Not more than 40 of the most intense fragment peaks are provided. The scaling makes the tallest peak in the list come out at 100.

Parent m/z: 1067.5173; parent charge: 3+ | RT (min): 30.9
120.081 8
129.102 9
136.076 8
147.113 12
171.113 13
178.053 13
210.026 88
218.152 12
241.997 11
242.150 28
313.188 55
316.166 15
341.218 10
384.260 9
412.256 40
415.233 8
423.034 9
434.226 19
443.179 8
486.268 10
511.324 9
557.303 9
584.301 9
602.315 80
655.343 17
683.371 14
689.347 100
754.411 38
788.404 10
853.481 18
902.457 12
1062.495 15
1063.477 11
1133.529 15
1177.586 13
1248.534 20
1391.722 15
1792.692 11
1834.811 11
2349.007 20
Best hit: AVAAVVDAGVPFAVAAGNEDQNAC(cam)NVSPASEAK selected as M+1
Chance of being right: 0.80
Other candidates: AVAAVVDAGVPFAVAAGNEDQN(deam)AC(cam)NVSPASEAK (0.10)
Source protein: Peptidase S8 and S53 subtilisin kexin sedolisin, putative (ACA1_223330, L8GSQ9) | Location: 274-306 | Protein's organism: Acanthamoeba castellanii | Observed mass: 3199.530 Da (M+1 peak)
Peak assignments, taking the likeliest candidate:
* 120.08 = imm(F)
* 129.10 = y1-H2O
* 147.11 = y1
* 171.11 = b2
* 218.15 = y2
* 242.15 = b3
* 313.19 = b4
* 316.17 = int. PFA
* 341.22 = int. VAAV
* 384.26 = a5
* 412.26 = b5
* 415.23 = int. VPFA
* 434.23 = y4
* 486.27 = int. PFAVA
* 511.32 = b6
* 584.30 = y6-H2O
* 602.32 = y6
* 689.35 = y7
* 754.41 = b9
* 853.48 = b10
* 902.46 = y9
* 1062.50 = y10
* 1133.53 = y11

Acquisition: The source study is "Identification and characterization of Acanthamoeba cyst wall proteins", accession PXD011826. Sampled organism(s): Acanthamoeba castellanii str. Neff. Sample details: strain: Neff; material: purified mature cyst walls. Protein digestion was performed with trypsin.